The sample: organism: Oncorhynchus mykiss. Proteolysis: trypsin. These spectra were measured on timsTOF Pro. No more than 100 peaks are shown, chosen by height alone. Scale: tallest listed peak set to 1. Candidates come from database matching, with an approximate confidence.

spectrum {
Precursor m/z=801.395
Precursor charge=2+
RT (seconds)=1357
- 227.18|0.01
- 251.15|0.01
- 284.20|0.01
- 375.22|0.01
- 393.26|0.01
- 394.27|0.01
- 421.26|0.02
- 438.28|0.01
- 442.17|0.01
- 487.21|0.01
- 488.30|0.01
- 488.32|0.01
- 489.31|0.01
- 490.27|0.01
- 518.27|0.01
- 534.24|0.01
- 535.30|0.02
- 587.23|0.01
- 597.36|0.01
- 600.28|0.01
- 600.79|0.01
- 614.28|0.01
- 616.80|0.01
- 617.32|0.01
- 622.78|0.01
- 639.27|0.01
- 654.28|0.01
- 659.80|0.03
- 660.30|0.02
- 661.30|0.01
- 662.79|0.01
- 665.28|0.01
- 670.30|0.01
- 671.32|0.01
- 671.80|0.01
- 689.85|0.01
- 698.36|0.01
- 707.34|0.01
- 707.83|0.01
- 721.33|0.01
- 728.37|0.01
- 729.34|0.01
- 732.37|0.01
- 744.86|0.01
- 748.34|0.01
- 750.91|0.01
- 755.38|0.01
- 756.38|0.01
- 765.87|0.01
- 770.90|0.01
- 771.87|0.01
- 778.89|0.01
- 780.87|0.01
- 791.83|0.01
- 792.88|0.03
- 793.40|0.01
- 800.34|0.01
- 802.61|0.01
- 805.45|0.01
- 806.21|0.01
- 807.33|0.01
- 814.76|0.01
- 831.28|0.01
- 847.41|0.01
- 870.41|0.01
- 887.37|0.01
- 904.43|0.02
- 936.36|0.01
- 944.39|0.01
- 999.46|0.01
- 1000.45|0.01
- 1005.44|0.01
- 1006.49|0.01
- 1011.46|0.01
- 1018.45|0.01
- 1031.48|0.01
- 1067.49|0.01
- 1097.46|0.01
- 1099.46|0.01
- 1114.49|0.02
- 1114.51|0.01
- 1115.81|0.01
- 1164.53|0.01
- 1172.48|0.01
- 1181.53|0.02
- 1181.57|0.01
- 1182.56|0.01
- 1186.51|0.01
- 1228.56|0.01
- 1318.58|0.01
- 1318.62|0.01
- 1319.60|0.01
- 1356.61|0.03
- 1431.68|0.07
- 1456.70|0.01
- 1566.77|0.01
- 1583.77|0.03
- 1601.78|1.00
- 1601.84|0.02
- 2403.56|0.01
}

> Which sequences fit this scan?
AVLHNYGDEDLEVK
How sure: 99%

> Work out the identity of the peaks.
m/z 375.22: y3
m/z 488.30: y4
m/z 732.37: y6
m/z 847.41: y7
m/z 904.43: y8
m/z 1067.49: y9
m/z 534.24: y9^2
m/z 1181.53: y10
m/z 659.80: y11^2
m/z 1431.68: y12
m/z 765.87: y13^2
m/z 284.20: b3
m/z 421.26: b4
m/z 535.30: b5
m/z 698.36: b6
m/z 755.38: b7
m/z 870.41: b8
m/z 999.46: b9
m/z 1114.49: b10
m/z 614.28: b11^2
m/z 1356.61: b12
m/z 707.34: y12-H2O^2
m/z 707.83: y12-NH3^2
m/z 1097.46: b10-NH3
m/z 670.30: b12-NH3^2
m/z 393.26: a4
m/z 792.88: precursor-NH3^2
m/z 1601.78: precursor
m/z 487.21: internal-EDLE
m/z 660.30: y11^2 M+1
m/z 1000.45: b9 M+1

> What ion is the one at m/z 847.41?
Assignment for m/z 847.41: y7, i.e. the last 7 residues (DEDLEVK), charge 1+.

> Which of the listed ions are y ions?
y3, y4, y6, y7, y8, y9, y10, y11, y12 and y13.